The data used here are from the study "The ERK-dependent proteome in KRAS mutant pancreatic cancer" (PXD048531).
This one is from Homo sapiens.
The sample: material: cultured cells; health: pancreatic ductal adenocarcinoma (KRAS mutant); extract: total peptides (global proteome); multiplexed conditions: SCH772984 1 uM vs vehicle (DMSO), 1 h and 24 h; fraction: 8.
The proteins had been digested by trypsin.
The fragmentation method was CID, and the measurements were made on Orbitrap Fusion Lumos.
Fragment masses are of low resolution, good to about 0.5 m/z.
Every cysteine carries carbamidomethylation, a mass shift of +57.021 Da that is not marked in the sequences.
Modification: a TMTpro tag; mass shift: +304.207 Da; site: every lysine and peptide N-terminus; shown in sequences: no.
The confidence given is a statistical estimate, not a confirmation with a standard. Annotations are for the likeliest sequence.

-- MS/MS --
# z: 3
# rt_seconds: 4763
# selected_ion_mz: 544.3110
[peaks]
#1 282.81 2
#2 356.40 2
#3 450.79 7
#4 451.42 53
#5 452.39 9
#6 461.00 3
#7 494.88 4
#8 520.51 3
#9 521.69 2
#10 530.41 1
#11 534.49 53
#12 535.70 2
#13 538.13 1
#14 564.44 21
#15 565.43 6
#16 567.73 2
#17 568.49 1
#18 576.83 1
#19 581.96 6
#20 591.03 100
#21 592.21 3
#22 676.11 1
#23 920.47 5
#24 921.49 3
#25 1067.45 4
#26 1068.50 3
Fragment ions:
mz,ion
451.42,y1 +K
564.44,y2 +I
282.81,y2++
920.47,b5
461.00,b5++
1067.45,b6 +F
534.49,b6++
591.03,b7++ +I
581.96,b7-H2O++
452.39,y1 M+1
565.43,y2 M+1
921.49,b5 M+1
1068.50,b6 M+1
Candidate sequences:
1. ELEEDFIK, fair